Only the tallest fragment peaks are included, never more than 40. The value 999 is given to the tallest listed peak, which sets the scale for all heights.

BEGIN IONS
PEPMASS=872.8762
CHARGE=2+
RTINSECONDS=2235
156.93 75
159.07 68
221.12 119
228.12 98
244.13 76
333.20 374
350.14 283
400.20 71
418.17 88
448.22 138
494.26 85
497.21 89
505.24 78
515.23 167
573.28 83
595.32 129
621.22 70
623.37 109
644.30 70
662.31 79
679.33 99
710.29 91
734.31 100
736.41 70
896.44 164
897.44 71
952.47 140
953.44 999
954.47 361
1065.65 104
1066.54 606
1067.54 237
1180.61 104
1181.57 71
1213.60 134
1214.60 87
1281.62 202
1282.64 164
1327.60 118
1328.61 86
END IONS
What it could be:
- SSAGDNFLGGEDFDWK (prob. 99%)
PTMs: none
Chemical formula: C77H105N19O28
Monoisotopic mass: 1743.7376 Da
Precursor error: +0.1 ppm
Cleavages seen: 9 of 15
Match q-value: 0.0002
Measured neutral mass: 1743.738 Da
Matched peaks: imm. W = 159.07 | b3-18 = 228.12 | y2 = 333.20 | b5-18 = 400.20 | b5 = 418.17 | y3 = 448.22 | b6-17 = 515.23 | y4 = 595.32 | b7-17 = 662.31 | b7 = 679.33 | y5 = 710.29 | y7 = 896.44 | y7 M+1 = 897.44 | y8 = 953.44 | y8 M+1 = 954.47 | y9 = 1066.54 | y9 M+1 = 1067.54 | y10 = 1213.60 | y10 M+1 = 1214.60 | y11 = 1327.60 | y11 M+1 = 1328.61

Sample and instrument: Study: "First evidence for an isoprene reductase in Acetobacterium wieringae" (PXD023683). Sample conditions: organism: enrichment culture (Acetobacterium wieringae and Comamonas sp.); material: cells; medium: H2/bicarbonate minimal medium; treatment: no isoprene; time: 10 days. Digestion: trypsin. Setup: Orbitrap Fusion Lumos, HCD. Fragments were measured at unit resolution, so match them within 0.5 m/z.